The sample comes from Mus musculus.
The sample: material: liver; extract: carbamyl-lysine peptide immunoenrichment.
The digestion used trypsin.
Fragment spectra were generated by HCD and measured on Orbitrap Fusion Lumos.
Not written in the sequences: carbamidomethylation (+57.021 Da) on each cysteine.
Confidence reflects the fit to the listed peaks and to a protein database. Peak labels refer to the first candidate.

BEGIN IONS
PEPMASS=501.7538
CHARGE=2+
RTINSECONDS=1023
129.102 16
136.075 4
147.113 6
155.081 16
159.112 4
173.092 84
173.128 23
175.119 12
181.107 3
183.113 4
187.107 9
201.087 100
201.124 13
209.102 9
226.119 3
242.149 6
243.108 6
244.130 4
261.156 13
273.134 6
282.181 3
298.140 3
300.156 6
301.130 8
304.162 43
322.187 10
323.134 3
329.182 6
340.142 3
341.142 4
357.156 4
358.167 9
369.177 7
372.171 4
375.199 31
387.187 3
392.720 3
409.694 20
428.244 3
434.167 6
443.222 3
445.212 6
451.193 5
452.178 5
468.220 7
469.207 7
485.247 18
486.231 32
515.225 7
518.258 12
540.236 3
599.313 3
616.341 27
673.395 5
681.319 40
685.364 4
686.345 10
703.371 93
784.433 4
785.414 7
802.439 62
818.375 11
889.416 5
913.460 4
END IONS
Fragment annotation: 136.075 is imm Y | 175.119 is y1 | 304.162 is y2 | 322.187 is b3 | 409.694 is y6^2+ | 445.212 is y7^2+ | 485.247 is b4 | 515.225 is internal-HYVD | 518.258 is y4 | 681.319 is y5 | 818.375 is y6 | 889.416 is y7
Top candidate: IAHYVDER
Confidence in the match: secure
PTMs: none; Chemical formula: C44H67N13O14; Theoretical neutral mass: 1001.4930 Da; Error: +0.0 ppm; Cleavages seen: 6 of 7; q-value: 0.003; Protein: Peroxisomal carnitine O-octanoyltransferase (Crot, Q9DC50); Residues: 338-345; Cleavage: one end was not made by the enzyme